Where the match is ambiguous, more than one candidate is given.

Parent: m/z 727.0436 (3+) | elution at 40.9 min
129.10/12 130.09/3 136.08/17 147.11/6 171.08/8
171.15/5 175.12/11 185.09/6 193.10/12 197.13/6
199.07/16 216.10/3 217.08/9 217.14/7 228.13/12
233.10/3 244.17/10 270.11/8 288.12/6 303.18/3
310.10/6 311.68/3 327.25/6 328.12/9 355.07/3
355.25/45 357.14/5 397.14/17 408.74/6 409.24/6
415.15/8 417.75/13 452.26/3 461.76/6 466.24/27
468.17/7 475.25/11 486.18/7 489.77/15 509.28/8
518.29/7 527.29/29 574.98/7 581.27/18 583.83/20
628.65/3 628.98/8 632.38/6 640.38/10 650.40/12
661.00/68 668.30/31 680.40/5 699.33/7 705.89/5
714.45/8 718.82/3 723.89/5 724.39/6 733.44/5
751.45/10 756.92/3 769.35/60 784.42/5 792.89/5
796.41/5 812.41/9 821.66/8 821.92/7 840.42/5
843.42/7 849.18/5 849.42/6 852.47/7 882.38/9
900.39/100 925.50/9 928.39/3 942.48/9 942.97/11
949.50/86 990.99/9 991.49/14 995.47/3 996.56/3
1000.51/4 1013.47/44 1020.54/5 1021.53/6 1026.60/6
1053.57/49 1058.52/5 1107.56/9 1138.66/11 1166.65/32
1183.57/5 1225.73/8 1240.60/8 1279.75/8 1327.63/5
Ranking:
* RVVPPTTTSGGLIMTSDYQR (99%)
Theoretical neutral mass: 2178.1103 Da
Precursor mass error: -0.6 ppm
Share of listed intensity explained: 52%
Bond coverage: 15 of 19
Measured neutral mass: 2178.109 Da
Order not shown by the fragments: R1-V3, P4-T6
Fragment assignments: 136.08 (imm. Y), 175.12 (y1), 197.13 (internal-VP), 228.13 (internal-GGL), 233.10 (internal-MT), 303.18 (y2), 327.25 (a3), 355.25 (b3), 417.75 (b8-H2O++), 466.24 (y3), 489.77 (b10-H2O++), 518.29 (b11-H2O++), 527.29 (b11++), 581.27 (y4), 583.83 (b12++), 632.38 (b6-H2O), 640.38 (b13++), 650.40 (b6), 668.30 (y5), 705.89 (b14++), 733.44 (b7-H2O), 751.45 (b7), 769.35 (y6), 882.38 (y7-H2O), 900.39 (y7), 995.47 (y8-H2O), 996.56 (b10), 1013.47 (y8), 1053.57 (b11), 1138.66 (a12), 1166.65 (b12), 1183.57 (y10), 1240.60 (y11), 1279.75 (b13), 1327.63 (y12)

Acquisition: Species of origin: Homo sapiens. For these spectra the fragmentation method was HCD.